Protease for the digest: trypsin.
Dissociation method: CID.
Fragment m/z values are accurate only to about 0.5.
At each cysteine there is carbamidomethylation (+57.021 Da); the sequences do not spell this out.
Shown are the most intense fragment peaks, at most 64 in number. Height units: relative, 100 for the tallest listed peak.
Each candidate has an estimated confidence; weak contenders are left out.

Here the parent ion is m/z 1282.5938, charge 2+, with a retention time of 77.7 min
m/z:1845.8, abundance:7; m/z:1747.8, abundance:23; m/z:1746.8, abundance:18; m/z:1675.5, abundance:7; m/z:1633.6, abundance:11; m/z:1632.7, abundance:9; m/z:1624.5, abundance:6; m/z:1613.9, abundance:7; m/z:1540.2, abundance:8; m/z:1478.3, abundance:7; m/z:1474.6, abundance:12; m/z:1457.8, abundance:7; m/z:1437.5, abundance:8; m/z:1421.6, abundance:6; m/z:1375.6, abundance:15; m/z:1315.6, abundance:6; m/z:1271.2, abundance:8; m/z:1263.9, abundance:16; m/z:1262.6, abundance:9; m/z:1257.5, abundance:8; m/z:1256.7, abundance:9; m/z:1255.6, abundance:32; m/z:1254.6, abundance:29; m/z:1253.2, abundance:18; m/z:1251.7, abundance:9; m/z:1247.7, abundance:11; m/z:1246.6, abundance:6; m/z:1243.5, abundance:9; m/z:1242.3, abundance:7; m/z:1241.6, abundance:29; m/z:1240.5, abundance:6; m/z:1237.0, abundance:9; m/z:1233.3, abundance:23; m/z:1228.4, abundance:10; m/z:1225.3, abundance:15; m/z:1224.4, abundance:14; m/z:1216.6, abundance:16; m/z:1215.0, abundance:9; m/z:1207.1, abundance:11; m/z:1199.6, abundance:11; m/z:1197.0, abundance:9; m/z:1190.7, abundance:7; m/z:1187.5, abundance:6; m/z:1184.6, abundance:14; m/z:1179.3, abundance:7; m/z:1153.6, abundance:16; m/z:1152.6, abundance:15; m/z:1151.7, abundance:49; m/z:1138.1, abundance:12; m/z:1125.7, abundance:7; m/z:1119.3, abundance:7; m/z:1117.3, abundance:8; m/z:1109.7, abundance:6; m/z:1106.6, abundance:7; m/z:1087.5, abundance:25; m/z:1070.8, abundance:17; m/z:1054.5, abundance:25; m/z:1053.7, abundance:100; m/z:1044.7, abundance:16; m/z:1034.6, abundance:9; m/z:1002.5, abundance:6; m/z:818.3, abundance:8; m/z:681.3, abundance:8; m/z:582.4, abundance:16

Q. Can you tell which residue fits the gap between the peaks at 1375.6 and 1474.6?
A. Spacing 99.0 -> valine (V), residue mass 99.1.

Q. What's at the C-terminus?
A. K = lysine.

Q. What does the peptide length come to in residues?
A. Residues: 24.

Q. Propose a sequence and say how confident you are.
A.
* DFPVPYVNSAVEEDYSAVGGGYTK - 0.99

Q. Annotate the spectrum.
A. y(6) = 582.4, y(7) = 681.3, b(7) = 818.3, y(20)-H2O^2 = 1044.7, y(20)^2 = 1053.7, y(11) = 1117.3, y(22)^2 = 1151.7, y(23)^2 = 1225.3, y(12) = 1246.6, y(13) = 1375.6, y(14) = 1474.6, y(16) = 1632.7, y(16) M+1 = 1633.6, y(17) = 1746.8, y(17) M+1 = 1747.8, y(18) = 1845.8

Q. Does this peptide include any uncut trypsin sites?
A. Missed cleavages: none.

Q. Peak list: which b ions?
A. b7.

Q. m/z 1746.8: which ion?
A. m/z 1746.8 represents y(17), namely the last 17 residues (NSAVEEDYSAVGGGYTK), charge 1+.